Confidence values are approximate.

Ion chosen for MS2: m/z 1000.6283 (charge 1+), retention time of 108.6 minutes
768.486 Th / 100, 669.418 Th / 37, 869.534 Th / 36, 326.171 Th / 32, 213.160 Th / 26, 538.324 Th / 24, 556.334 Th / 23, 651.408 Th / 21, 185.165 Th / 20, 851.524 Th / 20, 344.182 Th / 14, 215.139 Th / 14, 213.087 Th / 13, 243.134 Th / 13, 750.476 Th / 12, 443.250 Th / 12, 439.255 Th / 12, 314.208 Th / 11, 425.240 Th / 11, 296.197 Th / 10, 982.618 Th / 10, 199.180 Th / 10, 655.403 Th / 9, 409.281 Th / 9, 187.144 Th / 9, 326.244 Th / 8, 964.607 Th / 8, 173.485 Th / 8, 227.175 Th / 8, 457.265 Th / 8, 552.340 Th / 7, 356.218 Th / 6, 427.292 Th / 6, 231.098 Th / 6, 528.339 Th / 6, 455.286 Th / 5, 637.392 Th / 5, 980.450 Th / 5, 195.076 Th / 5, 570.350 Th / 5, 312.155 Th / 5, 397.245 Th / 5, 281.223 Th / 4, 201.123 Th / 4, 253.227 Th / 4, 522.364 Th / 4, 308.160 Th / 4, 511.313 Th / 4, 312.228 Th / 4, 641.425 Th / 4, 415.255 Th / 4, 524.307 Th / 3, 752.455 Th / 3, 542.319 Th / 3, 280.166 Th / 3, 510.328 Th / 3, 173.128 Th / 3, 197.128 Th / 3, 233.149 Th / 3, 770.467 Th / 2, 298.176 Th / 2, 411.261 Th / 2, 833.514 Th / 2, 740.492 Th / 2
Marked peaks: 233.149 [y2] | 213.160 [b2] | 326.244 [b3] | 455.286 [b4] | 556.334 [b5] | 669.418 [b6] | 768.486 [b7] | 869.534 [b8] | 215.139 [y2-18] | 314.208 [y3-18] | 427.292 [y4-18] | 528.339 [y5-18] | 770.467 [y7-18] | 538.324 [b5-18] | 651.408 [b6-18] | 750.476 [b7-18] | 851.524 [b8-18] | 185.165 [a2] | 641.425 [a6] | 740.492 [a7] | 982.618 [precursor-18] | 173.128 [int. VT-28] | 199.180 [int. LI-28] | 201.123 [int. VT] | 213.087 [int. ET-18] | 227.175 [int. LI] | 231.098 [int. ET] | 243.134 [int. IE] | 326.171 [int. IET-18] | 344.182 [int. IET] | 356.218 [int. LIE] | 415.255 [int. TLVT] | 443.250 [int. ETLV] | 457.265 [int. LIET]
Suggested sequence: VLIETLVTL
Match probability: 0.99
Other candidates: none
Modifications: none
Calculated mass: 999.6216 Da
Backbone bonds with an ion: 7 of 8
Taxon: Homo sapiens

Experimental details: This sample is of Homo sapiens origin. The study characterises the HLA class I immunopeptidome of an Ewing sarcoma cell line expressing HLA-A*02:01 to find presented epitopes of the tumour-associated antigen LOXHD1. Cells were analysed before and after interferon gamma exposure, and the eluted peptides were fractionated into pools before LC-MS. Experimental condition: run type: fraction series; strain: SK-N-MC expressing HLA-A*02:01; material: cells; health: Ewing sarcoma; treatment: interferon gamma; dose: 100 IU/mL; time: 24 h; extract: HLA class I peptides (bb7.2 immunoprecipitation); fraction: 1. Digestion protocol: none (no protease). These are HCD spectra acquired on Orbitrap Fusion.